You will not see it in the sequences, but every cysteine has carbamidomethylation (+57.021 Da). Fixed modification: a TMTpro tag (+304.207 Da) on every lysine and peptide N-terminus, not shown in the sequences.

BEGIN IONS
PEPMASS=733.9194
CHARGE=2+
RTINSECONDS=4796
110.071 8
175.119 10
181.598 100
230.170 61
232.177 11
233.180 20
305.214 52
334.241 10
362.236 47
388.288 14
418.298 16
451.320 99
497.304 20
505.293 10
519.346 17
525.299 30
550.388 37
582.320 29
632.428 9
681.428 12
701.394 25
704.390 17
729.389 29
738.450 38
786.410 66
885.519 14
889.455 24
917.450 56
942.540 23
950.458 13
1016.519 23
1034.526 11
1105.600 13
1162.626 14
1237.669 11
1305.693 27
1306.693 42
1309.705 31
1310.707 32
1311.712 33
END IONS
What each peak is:
ion	m/z
y(1) +K	451.320
y(2) +V	550.388
y(3) +M	681.428
y(4) +G	738.450
y(5) +F	885.519
y(6) +G	942.540
y(7) +Y	1105.600
b(1) +G	362.236
b(2) +Y	525.299
b(3) +G	582.320
b(4) +F	729.389
b(5) +G	786.410
b(6) +M	917.450
b(7) +V	1016.519
a(1)	334.241
a(2)	497.304
a(4)	701.394
a(6)	889.455
intact tag	305.214
Peptide: GYGFGMVK
How sure: secure, 99%
Runners-up: none
Organism: Mus musculus

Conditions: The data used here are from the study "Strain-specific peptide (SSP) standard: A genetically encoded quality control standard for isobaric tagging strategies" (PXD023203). Sample origin: Mus musculus. Digested with trypsin. Data were collected with HCD fragmentation on Orbitrap Eclipse.